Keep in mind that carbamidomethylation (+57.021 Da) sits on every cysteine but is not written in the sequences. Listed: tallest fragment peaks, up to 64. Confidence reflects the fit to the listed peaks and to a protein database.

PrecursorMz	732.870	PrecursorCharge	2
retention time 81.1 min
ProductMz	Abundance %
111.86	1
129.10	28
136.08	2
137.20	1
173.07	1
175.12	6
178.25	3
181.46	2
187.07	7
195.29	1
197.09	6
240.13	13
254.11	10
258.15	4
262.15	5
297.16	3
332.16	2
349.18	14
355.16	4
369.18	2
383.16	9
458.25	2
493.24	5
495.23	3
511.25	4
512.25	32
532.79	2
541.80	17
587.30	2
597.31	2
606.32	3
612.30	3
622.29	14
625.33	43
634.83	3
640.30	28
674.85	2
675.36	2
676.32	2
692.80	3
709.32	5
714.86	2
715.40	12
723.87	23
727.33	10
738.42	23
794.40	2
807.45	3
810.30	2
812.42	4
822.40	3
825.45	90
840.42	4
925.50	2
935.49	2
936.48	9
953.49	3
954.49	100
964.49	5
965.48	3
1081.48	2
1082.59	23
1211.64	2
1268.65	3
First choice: VN[Ammonia-loss]GEKESIIYSSR (confidence 75%)
Observed mass: 1463.725 Da
Peak assignments:
| m/z | ion |
|---|---|
| 175.12 | y1 |
| 262.15 | y2 |
| 349.18 | y3 |
| 512.25 | y4 |
| 625.33 | y5 |
| 738.42 | y6 |
| 825.45 | y7 |
| 954.49 | y8 |
| 1082.59 | y9 |
| 541.80 | y9++ |
| 1211.64 | y10 |
| 606.32 | y10++ |
| 1268.65 | y11 |
| 634.83 | y11++ |
| 197.09 | b2 |
| 254.11 | b3 |
| 383.16 | b4 |
| 511.25 | b5 |
| 640.30 | b6 |
| 727.33 | b7 |
| 840.42 | b8 |
| 332.16 | y3-NH3 |
| 495.23 | y4-NH3 |
| 807.45 | y7-H2O |
| 532.79 | y9-H2O++ |
| 597.31 | y10-H2O++ |
| 493.24 | b5-H2O |
| 622.29 | b6-H2O |
| 709.32 | b7-H2O |
| 355.16 | b7-H2O++ |
| 822.40 | b8-H2O |
| 935.49 | b9-H2O |
| 612.30 | a6 |
| 812.42 | a8 |
| 723.87 | precursor-H2O++ |
| 187.07 | int(GE) |
| 240.13 | int(EK-H2O) |
| 258.15 | int(EK) |
| 136.08 | imm Y |

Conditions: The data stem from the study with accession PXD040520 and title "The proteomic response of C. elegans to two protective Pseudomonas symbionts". Origin (species): Caenorhabditis elegans. Sample conditions: material: whole body; genotype: wild type; treatment: Pseudomonas lurida MYb11; time: 12 h post L4 (young adult); medium: peptone-free medium plates. Cleaved with trypsin. Instrument and fragmentation method: Orbitrap Fusion Lumos, HCD.